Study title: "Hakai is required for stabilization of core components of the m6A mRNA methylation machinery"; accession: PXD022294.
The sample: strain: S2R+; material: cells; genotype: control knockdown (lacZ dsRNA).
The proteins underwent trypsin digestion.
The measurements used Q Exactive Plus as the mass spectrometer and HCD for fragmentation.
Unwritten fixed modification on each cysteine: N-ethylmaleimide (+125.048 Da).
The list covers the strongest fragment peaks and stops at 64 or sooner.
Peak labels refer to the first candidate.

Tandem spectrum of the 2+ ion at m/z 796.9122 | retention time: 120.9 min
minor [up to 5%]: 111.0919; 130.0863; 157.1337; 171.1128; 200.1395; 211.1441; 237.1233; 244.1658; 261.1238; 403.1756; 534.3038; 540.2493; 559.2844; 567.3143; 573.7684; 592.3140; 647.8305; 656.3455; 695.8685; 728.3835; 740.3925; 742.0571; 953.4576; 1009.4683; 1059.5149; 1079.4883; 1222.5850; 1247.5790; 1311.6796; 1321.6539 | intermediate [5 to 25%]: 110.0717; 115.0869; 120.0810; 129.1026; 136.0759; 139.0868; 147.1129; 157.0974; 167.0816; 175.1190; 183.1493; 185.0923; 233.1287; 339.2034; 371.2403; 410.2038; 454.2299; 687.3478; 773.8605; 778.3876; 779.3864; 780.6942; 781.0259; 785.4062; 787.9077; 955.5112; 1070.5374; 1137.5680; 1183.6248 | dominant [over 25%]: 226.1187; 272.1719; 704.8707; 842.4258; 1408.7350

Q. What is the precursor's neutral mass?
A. 1591.810 Da, which is the difference m/z − 1.00728 multiplied by 2.

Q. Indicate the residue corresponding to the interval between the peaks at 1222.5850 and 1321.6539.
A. The difference is 99.0689, which corresponds to valine (V), residue mass 99.0684.

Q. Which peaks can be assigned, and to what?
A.
175.1190 → y1 +R
272.1719 → y2 +P
371.2403 → y3 +V
534.3038 → y4 +Y
728.3835 → y6 +GH
785.4062 → y7 +G
842.4258 → y8 +G
955.5112 → y9 +L
1070.5374 → y10 +D
1183.6248 → y11 +L
592.3140 → y11 2+
1311.6796 → y12 +Q
656.3455 → y12 2+
1408.7350 → y13 +P
704.8707 → y13 2+
740.3925 → y14 2+ +A
185.0923 → b2 +[+42.0106]-AA
410.2038 → b4 +PQ
1059.5149 → b11
1222.5850 → b12 +Y
1321.6539 → b13 +V
647.8305 → y12-NH3 2+
695.8685 → y13-H2O 2+
167.0816 → b2-H2O
157.0974 → a2
787.9077 → parent-H2O 2+
171.1128 → LG internal
226.1187 → PQ internal
339.2034 → PQL internal
454.2299 → PQLD internal
567.3143 → PQLDL internal
110.0717 → imm H
136.0759 → imm Y

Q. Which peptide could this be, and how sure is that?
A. [+42.0106]-AAPQLDLGGGHYVPR 85% or something else 15%

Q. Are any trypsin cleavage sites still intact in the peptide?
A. There are none.